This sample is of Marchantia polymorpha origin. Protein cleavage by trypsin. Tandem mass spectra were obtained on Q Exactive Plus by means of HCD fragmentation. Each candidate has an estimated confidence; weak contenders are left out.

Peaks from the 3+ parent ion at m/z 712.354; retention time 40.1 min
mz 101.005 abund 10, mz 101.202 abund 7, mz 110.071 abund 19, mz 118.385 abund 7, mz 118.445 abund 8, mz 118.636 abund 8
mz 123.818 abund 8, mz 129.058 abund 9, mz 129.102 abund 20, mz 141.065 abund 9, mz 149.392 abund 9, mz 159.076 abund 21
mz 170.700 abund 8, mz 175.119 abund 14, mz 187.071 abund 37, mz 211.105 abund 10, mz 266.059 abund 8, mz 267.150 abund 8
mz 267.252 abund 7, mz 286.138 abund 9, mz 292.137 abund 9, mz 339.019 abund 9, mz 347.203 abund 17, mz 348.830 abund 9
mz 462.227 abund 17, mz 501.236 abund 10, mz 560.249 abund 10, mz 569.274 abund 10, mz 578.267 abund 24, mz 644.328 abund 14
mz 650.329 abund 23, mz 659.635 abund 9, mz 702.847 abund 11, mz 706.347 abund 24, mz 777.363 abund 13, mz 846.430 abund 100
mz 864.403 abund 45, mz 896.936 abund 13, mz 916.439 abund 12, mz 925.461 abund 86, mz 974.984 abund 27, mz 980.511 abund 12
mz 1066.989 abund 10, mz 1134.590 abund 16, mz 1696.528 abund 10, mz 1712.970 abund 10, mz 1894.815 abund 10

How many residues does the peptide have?
21 residues long.

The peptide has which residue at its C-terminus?
Arginine, written R.

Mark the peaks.
175.119 = y1 | 347.203 = y3 | 462.227 = y4 | 777.363 = y7 | 864.403 = y8 | 501.236 = y9++ | 578.267 = y11++ | 846.430 = y16++ | 896.936 = y17++ | 925.461 = y18++ | 974.984 = y19++ | 650.329 = y19+++ | 187.071 = b2 | 286.138 = b3 | 980.511 = b10 | 1134.590 = b12 | 569.274 = y11-H2O++ | 916.439 = y18-H2O++ | 159.076 = a2 | 706.347 = prec-H2O+++ | 292.137 = PGH internal | 110.071 = imm H

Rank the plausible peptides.
1) GEVGTPSRPVPGHSSLDDATR (99%)